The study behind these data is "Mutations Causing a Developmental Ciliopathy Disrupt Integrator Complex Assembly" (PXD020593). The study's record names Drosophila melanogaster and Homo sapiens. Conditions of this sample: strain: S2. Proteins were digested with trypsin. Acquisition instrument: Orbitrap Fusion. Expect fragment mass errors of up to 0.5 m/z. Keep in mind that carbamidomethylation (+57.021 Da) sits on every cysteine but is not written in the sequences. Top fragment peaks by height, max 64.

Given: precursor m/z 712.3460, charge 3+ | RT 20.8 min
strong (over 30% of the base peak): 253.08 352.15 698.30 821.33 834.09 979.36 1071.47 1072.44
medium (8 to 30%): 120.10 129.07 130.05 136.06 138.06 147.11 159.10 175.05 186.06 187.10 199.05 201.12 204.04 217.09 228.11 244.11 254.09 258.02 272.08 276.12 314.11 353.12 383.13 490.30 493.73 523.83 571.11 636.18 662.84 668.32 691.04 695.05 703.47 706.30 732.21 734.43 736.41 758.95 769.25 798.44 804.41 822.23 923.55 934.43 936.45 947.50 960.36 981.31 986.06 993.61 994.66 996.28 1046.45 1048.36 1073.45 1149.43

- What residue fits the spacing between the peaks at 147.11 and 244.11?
  Gap: 97.00 | Match: proline (P) | Residue mass: 97.05

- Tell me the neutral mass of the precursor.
  2134.016 Da, i.e. (m/z − 1.00728) × 3.

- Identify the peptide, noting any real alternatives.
  CESNMHVQVAPLAPVEEPK [0.99]

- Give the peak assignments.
  147.11 y1 +K
244.11 y2 +P
698.30 y6
769.25 y7 +A
979.36 y9 +PL
490.30 y9++
1149.43 y11 +VA
923.55 y17++
493.73 b8++
129.07 y1-H2O
272.08 b2-H2O
758.95 b14-H2O++ or b6
706.30 precursor-H2O+++

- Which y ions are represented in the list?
  y1, y2, y6, y7, y9, y11 and y17.

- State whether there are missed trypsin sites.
  None.

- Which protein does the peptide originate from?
  Protein ref(2)P (ref(2)P, P14199, Drosophila melanogaster), residues 79 to 97.